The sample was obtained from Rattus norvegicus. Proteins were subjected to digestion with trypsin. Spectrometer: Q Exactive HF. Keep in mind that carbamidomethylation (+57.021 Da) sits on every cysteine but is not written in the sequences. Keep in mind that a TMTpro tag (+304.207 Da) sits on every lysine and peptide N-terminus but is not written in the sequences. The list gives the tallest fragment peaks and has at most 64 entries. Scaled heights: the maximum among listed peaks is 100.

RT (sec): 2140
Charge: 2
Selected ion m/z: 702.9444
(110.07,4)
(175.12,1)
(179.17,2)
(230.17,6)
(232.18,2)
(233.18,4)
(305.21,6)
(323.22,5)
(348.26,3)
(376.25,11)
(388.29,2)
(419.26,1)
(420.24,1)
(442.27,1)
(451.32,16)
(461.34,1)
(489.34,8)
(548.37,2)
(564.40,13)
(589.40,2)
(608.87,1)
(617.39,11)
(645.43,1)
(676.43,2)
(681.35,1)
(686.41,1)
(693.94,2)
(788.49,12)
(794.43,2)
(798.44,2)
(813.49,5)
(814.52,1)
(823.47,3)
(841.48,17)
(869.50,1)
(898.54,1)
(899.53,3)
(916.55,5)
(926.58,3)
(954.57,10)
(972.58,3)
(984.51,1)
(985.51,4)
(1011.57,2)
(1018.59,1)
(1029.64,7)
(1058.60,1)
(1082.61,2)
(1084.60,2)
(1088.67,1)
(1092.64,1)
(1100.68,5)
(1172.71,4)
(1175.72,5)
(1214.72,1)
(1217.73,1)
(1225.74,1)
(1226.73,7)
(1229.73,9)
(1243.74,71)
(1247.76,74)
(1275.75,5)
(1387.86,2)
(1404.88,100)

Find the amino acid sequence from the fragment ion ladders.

With a charge of 2+, the precursor at m/z 702.9444 amounts to 1403.874 Da as a neutral molecule.

Beginning at water plus a proton (19.018), read the y ions from the C-terminus:
y1 451.32: +432.30 = K(+304.21)
y2 564.40: +113.08 = L/I
y4 788.49: +224.09 = possibly H + S (order not shown)
y5 916.55: +128.06 = Q
y6 1029.64: +113.09 = L/I
Last y ion to MH+: 375.24 = A with the terminal +304.21

Start at 1.007 (a proton) and follow the b series from the N-terminus:
b1 376.25: +375.24 = A with the terminal +304.21
b2 489.34: +113.09 = L/I
b3 617.39: +128.05 = Q
b5 841.48: +224.09 = possibly H + S (order not shown)
b6 954.57: +113.09 = L/I
How far from the last b ion to MH+ minus water? 432.30 = K(+304.21)

That gives ALQ{224.09}LK; these steps do not settle the rest. Any L could be I.

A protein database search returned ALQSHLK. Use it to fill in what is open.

SH weighs 224.091, for the gap of 224.09.
The peptide's calculated mass is 1403.875 Da.

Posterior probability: 95%
Peak assignments:
mz,ion
110.07,Imm-H
305.21,tag ion
348.26,a1
376.25,b1
451.32,y1
461.34,a2
489.34,b2
564.40,y2
589.40,a3
617.39,b3
686.41,b4-H2O
693.94,parent-H2O²⁺
788.49,y4
813.49,a5
823.47,b5-H2O
841.48,b5
898.54,y5-H2O
899.53,y5-NH3
916.55,y5
926.58,a6
954.57,b6
1029.64,y6
1404.88,parent